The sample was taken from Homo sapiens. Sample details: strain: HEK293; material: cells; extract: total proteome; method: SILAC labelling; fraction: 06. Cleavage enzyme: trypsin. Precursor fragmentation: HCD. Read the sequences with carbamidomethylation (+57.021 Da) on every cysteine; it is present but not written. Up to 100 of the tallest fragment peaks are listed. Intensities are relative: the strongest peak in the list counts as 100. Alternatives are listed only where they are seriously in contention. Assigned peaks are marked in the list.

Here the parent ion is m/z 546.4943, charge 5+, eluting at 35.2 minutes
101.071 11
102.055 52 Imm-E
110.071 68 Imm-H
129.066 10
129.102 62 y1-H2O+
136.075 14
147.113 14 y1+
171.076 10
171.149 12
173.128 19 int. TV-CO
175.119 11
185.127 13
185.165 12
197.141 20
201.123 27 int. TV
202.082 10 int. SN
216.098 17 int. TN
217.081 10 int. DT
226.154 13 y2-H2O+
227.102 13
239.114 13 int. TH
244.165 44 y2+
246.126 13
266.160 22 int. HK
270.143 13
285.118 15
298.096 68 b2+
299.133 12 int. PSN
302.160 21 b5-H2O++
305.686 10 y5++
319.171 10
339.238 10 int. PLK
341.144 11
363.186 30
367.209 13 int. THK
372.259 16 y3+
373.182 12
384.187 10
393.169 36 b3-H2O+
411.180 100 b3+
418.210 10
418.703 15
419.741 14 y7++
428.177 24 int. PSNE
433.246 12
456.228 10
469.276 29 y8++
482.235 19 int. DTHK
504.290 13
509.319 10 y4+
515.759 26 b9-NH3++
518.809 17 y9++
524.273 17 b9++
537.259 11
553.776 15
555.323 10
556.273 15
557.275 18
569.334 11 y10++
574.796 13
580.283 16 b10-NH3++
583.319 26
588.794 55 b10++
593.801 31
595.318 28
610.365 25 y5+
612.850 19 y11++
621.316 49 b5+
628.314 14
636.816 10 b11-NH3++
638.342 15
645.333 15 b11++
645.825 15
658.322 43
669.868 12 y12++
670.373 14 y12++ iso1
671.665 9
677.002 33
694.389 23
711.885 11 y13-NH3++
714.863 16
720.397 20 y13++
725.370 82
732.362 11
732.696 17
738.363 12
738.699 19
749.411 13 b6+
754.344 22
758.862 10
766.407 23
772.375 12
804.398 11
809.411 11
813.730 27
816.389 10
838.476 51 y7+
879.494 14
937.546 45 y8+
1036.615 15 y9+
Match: HCIPLKPSNELTNSTVVIDTHKPK
ID confidence: 0.99
Molecular formula: C119H198N34O37S
Theoretical neutral mass: 2727.4378 Da
Precursor error: -1.0 ppm
Intensity explained: 56%
Cleavages seen: 18 of 23
From protein: Cytoskeleton-associated protein 2 (CKAP2, Q8WWK9)
Protein positions: 99-122
Taxon: Homo sapiens
Measured neutral mass: 2727.435 Da
Order not fixed by the main ion series: H1-C2, P4-L5, P7-N9, I18-D19